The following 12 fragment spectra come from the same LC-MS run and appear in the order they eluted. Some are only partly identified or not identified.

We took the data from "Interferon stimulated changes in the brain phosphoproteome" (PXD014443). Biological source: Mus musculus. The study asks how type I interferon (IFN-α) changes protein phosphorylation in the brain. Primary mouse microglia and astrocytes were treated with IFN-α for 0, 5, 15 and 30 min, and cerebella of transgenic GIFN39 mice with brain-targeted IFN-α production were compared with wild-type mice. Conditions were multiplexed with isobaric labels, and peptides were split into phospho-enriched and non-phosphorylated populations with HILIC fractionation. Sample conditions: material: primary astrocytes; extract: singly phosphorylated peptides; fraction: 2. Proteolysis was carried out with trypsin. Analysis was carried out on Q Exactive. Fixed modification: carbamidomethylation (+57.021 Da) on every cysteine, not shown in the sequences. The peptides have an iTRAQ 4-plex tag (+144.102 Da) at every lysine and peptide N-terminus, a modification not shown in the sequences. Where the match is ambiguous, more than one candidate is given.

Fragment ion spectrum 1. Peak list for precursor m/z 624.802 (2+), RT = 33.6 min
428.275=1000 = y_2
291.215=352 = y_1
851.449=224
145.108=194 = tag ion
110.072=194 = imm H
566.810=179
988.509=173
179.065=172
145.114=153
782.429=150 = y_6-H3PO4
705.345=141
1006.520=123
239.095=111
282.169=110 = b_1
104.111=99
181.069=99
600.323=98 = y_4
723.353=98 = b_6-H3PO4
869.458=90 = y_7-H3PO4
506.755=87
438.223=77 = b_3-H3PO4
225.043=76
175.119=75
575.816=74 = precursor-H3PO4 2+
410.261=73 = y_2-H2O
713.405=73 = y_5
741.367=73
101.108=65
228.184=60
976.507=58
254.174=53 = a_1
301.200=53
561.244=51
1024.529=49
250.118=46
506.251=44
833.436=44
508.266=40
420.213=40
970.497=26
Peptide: HSS[+79.9663]LGDHK
Certainty: fairly high, 95%
Other candidates: nothing close
Matched intensity: 53%
Cleavages seen: 5 of 7
Source protein: SLIT-ROBO Rho GTPase-activating protein 3 (Srgap3, Q812A2)
Taxon: Mus musculus

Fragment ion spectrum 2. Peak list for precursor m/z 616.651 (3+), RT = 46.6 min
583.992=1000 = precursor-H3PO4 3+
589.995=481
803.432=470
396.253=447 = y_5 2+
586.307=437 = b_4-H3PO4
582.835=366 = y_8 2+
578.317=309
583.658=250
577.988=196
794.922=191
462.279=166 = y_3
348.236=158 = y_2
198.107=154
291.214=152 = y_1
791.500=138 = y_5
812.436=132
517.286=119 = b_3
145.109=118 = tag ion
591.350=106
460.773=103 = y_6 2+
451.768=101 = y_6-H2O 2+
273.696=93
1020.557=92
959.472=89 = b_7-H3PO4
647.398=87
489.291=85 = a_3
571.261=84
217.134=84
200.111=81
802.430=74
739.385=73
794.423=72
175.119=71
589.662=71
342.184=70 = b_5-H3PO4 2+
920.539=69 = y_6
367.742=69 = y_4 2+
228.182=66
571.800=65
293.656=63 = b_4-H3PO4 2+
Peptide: RSES[+79.9663]PFEGKNGK
Certainty: high, 99%
Other candidates: nothing close
Matched intensity: 53%
Cleavages seen: 8 of 11
Source protein: Microtubule-associated protein 1B (Map1b, P14873)
Taxon: Mus musculus

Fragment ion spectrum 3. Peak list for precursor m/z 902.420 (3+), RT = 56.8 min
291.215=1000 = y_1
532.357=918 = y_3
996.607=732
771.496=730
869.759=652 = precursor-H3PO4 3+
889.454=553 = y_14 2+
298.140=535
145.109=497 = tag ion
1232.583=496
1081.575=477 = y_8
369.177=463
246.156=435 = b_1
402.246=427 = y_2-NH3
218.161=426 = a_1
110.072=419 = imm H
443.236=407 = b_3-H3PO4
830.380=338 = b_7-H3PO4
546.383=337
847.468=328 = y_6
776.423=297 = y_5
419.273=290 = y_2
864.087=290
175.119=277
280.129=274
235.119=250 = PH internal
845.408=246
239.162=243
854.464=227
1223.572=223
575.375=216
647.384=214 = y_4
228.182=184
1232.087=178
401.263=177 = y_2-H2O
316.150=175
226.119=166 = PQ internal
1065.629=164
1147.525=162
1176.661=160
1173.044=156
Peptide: TQS[+79.9663]SGQDGRPQEEPHAEDLQK
Certainty: medium, 80%
Other candidates: TQSS[+79.9663]GQDGRPQEEPHAEDLQK (very low, 15%)
The fragments leave the site open.
Source protein: Phosphatidylinositol 4-phosphate 5-kinase type-1 gamma (Pip5k1c, O70161)
Taxon: Mus musculus

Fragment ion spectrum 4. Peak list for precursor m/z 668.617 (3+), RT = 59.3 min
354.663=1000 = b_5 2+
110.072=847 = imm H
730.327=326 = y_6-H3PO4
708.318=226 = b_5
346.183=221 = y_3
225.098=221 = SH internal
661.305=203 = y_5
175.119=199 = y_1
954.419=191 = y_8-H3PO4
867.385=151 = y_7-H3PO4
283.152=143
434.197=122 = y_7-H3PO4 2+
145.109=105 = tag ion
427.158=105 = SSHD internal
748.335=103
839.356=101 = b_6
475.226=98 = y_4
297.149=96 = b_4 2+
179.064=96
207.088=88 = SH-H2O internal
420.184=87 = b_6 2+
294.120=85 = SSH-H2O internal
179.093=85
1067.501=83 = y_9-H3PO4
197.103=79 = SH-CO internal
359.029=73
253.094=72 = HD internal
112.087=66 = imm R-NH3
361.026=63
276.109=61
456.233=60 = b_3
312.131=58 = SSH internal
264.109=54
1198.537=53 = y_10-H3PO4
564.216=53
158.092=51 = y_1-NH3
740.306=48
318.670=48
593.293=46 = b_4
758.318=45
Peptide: HSSHDMLSHS[+79.9663]WEGNR
Certainty: high, 98%
Other candidates: nothing close
Matched intensity: 85%
Cleavages seen: 8 of 14
Source protein: Tight junction protein 2 (Tjp2, Q9Z0U1)
Taxon: Mus musculus

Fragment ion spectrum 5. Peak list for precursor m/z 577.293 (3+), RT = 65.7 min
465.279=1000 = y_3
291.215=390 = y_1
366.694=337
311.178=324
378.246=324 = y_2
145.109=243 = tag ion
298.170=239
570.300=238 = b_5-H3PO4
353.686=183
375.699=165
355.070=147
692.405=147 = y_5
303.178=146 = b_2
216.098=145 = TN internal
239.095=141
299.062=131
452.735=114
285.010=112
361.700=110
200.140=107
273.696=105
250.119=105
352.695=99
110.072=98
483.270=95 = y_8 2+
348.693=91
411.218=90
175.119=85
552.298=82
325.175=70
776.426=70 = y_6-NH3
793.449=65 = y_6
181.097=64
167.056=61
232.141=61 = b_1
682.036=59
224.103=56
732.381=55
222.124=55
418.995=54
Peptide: SAPTS[+79.9663]PTATNISSK
Certainty: medium, 70%
Other candidates: SAPTSPT[+79.9663]ATNISSK (very low, 15%); SAPT[+79.9663]SPTATNISSK (very low, 10%)
The fragments leave the site open.
Source protein: Inactive tyrosine-protein kinase PEAK1 (Peak1, Q69Z38)
Taxon: Mus musculus

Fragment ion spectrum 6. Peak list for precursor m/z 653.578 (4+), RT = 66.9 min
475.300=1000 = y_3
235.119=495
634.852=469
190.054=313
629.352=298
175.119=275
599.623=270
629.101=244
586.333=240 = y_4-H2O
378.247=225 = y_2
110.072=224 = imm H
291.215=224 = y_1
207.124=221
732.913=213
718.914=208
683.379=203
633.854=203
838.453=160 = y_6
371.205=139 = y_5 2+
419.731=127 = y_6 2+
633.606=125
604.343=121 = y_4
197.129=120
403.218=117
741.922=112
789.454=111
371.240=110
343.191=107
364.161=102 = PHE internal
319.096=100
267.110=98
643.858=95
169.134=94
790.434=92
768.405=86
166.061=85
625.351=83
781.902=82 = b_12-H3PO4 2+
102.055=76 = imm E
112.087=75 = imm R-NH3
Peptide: VRANSKS[+79.9663]EGS[+79.9663]PVLPHEPSK
Certainty: low, 40%
Other candidates: VRANS[+79.9663]KSEGS[+79.9663]PVLPHEPSK (very low, 35%); VRANS[+79.9663]KS[+79.9663]EGSPVLPHEPSK (very low, 10%)
The fragments leave the site open.
Source protein: Traf2 and NCK-interacting protein kinase (Tnik, P83510)
Taxon: Mus musculus

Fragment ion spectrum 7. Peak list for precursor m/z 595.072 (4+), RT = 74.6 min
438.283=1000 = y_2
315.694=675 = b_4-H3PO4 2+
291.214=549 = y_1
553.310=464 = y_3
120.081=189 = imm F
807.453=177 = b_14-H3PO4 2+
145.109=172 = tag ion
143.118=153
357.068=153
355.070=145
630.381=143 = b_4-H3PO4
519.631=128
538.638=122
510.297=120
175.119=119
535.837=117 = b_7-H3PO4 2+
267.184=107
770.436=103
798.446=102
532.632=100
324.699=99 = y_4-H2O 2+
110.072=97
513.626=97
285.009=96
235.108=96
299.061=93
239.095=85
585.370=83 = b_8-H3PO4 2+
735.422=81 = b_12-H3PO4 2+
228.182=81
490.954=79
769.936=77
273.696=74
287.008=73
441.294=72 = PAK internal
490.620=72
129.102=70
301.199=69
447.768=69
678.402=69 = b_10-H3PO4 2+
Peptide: GSKS[+79.9663]PAKVGEGGSGIDFK
Certainty: fairly high, 95%
Other candidates: GS[+79.9663]KSPAKVGEGGSGIDFK (very low, 5%)
The fragments leave the site open.
Matched intensity: 60%
Cleavages seen: 3 of 17
Source protein: E3 ubiquitin-protein ligase HUWE1 (Huwe1, Q7TMY8)
Taxon: Mus musculus

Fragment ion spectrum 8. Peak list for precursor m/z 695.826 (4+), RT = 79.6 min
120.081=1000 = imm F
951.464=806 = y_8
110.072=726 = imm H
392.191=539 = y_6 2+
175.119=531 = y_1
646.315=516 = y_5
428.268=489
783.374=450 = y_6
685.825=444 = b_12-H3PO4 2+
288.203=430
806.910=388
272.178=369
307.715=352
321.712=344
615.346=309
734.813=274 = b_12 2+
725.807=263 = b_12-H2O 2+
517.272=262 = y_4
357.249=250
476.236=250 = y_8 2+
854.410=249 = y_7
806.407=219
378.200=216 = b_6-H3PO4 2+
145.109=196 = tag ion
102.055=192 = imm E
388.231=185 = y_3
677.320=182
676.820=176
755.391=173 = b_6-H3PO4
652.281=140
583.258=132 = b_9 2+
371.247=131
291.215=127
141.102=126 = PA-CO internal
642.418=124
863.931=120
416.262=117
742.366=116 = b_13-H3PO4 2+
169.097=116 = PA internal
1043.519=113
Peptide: NSS[+79.9663]PRSPTNSSEIFTPAHEENVR
Certainty: very low, 35%
Other candidates: NSSPRS[+79.9663]PTNSSEIFTPAHEENVR (very low, 30%); NS[+79.9663]SPRSPTNSSEIFTPAHEENVR (very low, 30%)
The fragments leave the site open.
Source protein: Mapk-regulated corepressor-interacting protein 1 (Mcrip1, Q3UGS4)
Taxon: Mus musculus

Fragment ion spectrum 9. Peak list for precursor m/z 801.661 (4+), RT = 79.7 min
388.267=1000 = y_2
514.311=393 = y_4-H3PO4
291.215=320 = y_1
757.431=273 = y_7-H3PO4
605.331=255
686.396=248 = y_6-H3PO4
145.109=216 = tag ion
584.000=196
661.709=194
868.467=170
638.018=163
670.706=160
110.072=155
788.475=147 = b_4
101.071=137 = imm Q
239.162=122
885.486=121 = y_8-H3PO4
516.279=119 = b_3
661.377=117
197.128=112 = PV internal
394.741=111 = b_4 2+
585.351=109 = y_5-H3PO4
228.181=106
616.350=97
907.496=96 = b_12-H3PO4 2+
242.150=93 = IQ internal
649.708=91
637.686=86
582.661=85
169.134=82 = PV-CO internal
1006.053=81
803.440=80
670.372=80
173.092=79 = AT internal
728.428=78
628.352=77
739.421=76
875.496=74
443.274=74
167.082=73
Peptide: ELEKPM[+15.9949]QSKPQS[+79.9663]PVIQATAGS[+79.9663]PK
Certainty: medium, 80%
Other candidates: ELEKPM[+15.9949]QS[+79.9663]KPQSPVIQATAGS[+79.9663]PK (very low, 20%)
The fragments leave the site open.
Source protein: Brefeldin A-inhibited guanine nucleotide-exchange protein 2 (Arfgef2, A2A5R2)
Taxon: Mus musculus

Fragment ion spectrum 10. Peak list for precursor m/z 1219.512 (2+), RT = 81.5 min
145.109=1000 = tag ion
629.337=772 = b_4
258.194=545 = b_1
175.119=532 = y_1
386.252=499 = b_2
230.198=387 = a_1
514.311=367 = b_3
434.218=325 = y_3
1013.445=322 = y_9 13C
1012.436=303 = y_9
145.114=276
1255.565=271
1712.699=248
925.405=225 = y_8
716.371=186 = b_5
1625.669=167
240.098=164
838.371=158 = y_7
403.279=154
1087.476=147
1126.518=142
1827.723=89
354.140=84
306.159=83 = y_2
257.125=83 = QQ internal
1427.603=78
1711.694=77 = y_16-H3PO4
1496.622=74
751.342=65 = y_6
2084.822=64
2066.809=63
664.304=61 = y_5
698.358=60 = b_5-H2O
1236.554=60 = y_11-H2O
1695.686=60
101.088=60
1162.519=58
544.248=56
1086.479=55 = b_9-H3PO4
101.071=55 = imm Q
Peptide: IQQDSES[+79.9663]GDELSSSSTEQMR
Certainty: medium, 80%
Other candidates: IQQDS[+79.9663]ESGDELSSSSTEQMR (very low, 15%)
The fragments leave the site open.
Source protein: Rho GTPase-activating protein 12 (Arhgap12, Q8C0D4)
Taxon: Mus musculus

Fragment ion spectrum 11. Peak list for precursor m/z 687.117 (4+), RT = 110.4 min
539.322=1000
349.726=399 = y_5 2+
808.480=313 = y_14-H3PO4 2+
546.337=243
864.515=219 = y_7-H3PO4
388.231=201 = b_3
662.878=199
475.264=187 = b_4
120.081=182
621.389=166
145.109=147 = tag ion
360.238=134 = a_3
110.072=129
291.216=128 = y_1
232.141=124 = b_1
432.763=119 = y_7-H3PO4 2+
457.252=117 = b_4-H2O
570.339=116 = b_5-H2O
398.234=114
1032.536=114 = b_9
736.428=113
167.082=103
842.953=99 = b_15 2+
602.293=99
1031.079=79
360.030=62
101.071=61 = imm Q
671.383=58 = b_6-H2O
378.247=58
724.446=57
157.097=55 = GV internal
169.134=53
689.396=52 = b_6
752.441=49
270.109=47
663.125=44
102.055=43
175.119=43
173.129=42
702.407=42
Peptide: SGVSITIDDPVRTAQVPS[+79.9663]PPRGK
Certainty: fairly high, 90%
Other candidates: nothing close
Matched intensity: 47%
Cleavages seen: 8 of 22
Source protein: Apoptotic chromatin condensation inducer in the nucleus (Acin1, Q9JIX8)
Taxon: Mus musculus

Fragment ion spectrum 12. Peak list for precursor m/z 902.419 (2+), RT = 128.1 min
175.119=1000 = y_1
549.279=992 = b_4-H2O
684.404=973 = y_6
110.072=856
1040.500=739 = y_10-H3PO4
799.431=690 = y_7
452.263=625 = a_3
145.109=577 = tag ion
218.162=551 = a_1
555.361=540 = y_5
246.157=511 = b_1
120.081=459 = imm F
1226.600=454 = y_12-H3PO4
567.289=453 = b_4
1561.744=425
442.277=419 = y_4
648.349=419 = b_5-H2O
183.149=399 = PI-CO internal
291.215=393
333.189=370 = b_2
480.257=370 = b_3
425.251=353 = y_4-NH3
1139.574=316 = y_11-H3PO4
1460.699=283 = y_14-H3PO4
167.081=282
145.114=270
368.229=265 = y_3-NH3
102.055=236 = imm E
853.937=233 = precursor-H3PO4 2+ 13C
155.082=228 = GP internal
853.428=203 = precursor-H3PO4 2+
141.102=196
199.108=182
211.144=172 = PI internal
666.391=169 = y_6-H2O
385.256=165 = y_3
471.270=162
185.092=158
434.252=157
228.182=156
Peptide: TSFSVGS[+79.9663]DDELGPIR
Certainty: high, 99%
Other candidates: nothing close
Matched intensity: 80%
Cleavages seen: 10 of 14
Source protein: Rho GTPase-activating protein 35 (Arhgap35, Q91YM2)
Taxon: Mus musculus